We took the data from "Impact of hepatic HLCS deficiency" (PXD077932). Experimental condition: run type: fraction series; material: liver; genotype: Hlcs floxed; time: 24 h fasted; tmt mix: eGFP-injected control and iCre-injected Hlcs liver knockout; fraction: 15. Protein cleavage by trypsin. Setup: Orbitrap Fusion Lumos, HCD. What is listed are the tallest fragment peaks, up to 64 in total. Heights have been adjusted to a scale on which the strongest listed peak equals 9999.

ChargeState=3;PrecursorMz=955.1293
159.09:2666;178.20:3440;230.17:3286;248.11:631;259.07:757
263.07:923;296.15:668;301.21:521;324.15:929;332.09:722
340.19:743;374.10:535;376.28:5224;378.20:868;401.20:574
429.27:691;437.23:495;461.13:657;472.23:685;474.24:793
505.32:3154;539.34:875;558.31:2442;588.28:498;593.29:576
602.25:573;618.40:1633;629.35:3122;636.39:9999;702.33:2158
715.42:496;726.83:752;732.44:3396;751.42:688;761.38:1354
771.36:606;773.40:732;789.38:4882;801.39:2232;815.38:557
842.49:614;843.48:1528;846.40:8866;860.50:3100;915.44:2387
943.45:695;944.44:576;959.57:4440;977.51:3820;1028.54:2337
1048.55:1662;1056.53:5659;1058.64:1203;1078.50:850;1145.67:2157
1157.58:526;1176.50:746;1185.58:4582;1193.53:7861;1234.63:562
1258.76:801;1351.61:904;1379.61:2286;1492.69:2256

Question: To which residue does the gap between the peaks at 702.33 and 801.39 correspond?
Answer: The two peaks differ by 99.06; this matches valine (V), residue mass 99.07.

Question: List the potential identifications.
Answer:
- [+229.1629]-EN[+0.9840]NNVNYDWIHWAPEDPYK[+229.1629] (prob. 0.90)

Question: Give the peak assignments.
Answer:
mz,ion
159.09,immonium W
230.17,intact tag
376.28,y1
437.23,int WIH
474.24,b2
539.34,y2
588.28,b3
602.25,int PEDPY
636.39,y3
702.33,b4
751.42,y4
773.40,a5
801.39,b5
815.38,b11++
915.44,b6
977.51,y6
1048.55,y7
1078.50,b7
1176.50,b8-NH3
1193.53,b8
1234.63,y8
1351.61,a9
1379.61,b9
1492.69,b10

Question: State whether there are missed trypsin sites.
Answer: None.